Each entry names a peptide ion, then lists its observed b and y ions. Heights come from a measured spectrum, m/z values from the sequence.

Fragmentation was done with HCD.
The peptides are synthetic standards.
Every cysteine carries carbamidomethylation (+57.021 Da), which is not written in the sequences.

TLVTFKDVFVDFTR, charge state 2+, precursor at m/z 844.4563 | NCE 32
175.119	11	y1
215.139	100	b2
276.167	17	y2
314.207	25	b3
415.255	14	b4
423.235	47	y3
538.262	15	y4
562.324	3	b5
563.798	21	y9 2+
637.330	30	y5
687.856	28	y11 2+
737.390	30	y12 2+
784.399	41	y6
793.932	7	y13 2+
805.445	11	b7
883.467	49	y7
904.514	5	b8
998.494	96	y8
1051.582	2	b9
1126.589	68	y9
1265.678	3	b11
1273.658	50	y10
1374.705	66	y11
1473.774	22	y12

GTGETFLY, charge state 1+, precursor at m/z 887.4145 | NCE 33
159.076	50	b2
182.081	22	y1
216.098	12	b3
295.165	90	y2
345.140	80	b4
442.234	12	y3
446.188	100	b5
593.257	83	b6
706.341	32	b7

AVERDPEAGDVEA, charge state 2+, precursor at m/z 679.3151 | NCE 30
171.113	8	b2
219.098	13	y2
300.155	2	b3
318.166	4	y3
399.193	2	b7 2+
434.712	8	b8 2+
456.257	4	b4
463.222	3	b9 2+
520.736	41	b10 2+
561.251	4	y6
570.270	5	b11 2+
571.283	13	b5
634.791	3	b12 2+
668.336	2	b6
797.379	22	b7
868.416	15	b8
925.437	8	b9
1040.464	100	b10
1058.475	2	y10
1139.533	32	b11
1187.517	2	y11

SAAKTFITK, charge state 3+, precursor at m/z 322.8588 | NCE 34
147.113	86	y1
159.076	25	b2
248.160	100	y2
305.184	8	y5 2+
361.245	33	y3
369.231	5	y6 2+
404.750	9	y7 2+
459.256	6	b5
508.313	20	y4
609.361	51	y5
737.456	9	y6

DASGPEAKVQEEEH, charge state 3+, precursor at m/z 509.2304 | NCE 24
156.077	8	y1
187.071	27	b2
274.103	7	b3
285.119	3	y2
331.125	2	b4
414.162	1	y3
449.717	2	y7 2+
485.235	6	y8 2+
543.205	2	y4
549.757	4	y9 2+
598.283	45	y10 2+
626.794	51	y11 2+
670.310	100	y12 2+
770.332	2	y6
898.427	1	y7
969.464	1	y8

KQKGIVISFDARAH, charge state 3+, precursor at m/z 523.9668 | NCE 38
156.077	17	y1
227.114	11	y2
227.630	10	y4 2+
257.161	6	b2
285.143	4	y5 2+
327.719	6	b6 2+
358.677	9	y6 2+
383.215	6	y3
385.256	6	b3
402.193	10	y7 2+
442.277	3	b4
454.252	80	y4
458.735	1	y8 2+
555.361	17	b5
569.279	57	y5
654.430	39	b6
657.370	5	y12 2+
716.347	41	y6
767.514	4	b7
803.379	100	y7
854.546	2	b8
916.464	26	y8
1015.532	5	y9
1185.637	4	y11

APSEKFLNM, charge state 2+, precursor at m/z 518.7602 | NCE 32
150.058	45	y1
169.097	39	b2
256.129	5	b3
264.101	34	y2
377.185	3	y3
385.172	9	b4
387.213	2	b7 2+
391.199	2	y6 2+
444.235	1	b8 2+
483.242	100	y8 2+
513.267	9	b5
524.254	4	y4
652.349	18	y5
660.335	12	b6
773.419	19	b7
781.391	15	y6
868.423	65	y7
887.462	9	b8
965.476	9	y8